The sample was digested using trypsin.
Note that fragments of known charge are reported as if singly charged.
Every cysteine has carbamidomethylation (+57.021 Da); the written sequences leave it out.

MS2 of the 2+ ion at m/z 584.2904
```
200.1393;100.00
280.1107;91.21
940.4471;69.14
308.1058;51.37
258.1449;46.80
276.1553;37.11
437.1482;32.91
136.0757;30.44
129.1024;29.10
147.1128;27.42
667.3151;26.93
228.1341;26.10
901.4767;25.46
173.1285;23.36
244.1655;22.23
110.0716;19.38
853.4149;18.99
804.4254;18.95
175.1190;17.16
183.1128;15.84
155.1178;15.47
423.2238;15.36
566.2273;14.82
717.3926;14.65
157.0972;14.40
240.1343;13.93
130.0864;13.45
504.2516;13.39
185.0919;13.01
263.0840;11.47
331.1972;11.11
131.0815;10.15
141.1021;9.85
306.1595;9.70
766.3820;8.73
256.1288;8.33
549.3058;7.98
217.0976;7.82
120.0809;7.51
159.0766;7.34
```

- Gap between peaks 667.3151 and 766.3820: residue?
  Observed difference: 99.0669. Matching residue: valine (V). Residue mass: 99.0684.

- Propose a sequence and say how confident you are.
  #1 NISSVYSNAGR - 99%

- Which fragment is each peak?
  y1 175.1190
y5 504.2516
y6 667.3151
y7 766.3820
y8 853.4149
y9 940.4471
b2 228.1341
a2 200.1393
Imm-Y 136.0757